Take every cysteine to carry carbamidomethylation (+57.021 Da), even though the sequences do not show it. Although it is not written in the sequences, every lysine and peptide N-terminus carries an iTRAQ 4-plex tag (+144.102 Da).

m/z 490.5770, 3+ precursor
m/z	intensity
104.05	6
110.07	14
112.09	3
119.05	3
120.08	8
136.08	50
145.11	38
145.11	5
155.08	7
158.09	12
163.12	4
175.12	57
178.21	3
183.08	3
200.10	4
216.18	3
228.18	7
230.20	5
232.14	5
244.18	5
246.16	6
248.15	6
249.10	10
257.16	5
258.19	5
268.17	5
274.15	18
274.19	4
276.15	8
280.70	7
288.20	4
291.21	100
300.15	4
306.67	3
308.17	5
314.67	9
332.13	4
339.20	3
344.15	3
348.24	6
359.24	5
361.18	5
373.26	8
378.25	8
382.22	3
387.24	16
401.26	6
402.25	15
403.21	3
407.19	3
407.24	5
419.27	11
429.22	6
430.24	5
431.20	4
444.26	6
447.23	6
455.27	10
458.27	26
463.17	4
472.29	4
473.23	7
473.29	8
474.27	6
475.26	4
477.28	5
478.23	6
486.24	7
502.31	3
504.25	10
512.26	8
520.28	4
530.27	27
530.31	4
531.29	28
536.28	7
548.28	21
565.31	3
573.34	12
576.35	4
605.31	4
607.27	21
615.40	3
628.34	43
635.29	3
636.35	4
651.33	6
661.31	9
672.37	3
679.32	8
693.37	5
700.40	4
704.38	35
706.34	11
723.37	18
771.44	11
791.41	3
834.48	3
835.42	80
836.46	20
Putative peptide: SGGTTMYPGIADR
Estimated confidence: 50%
Other contenders: SGGTTMYPGLADR, probability 50%
Leucine and isoleucine cannot be told apart here.
What each peak is for the leading candidate: 104.05 (Imm-M); 112.09 (Imm-R-NH3); 136.08 (Imm-Y); 145.11 (whole tag); 158.09 (y1-NH3); 175.12 (y1); 232.14 (b1); 268.17 (int PGI); 300.15 (int IAD); 314.67 (y6 2+); 339.20 (int PGIA); 344.15 (y3-NH3); 361.18 (y3); 429.22 (b4-H2O); 447.23 (b4); 474.27 (y4); 520.28 (a5); 530.27 (b5-H2O); 531.29 (y5); 548.28 (b5); 628.34 (y6); 651.33 (a6); 661.31 (b6-H2O); 679.32 (b6); 791.41 (y7)

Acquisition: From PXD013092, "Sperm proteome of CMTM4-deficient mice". This sample is of Mus musculus origin. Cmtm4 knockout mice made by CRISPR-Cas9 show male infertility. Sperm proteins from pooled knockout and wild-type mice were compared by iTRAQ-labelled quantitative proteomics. Proteins were subjected to digestion with trypsin. Acquisition instrument: Q Exactive.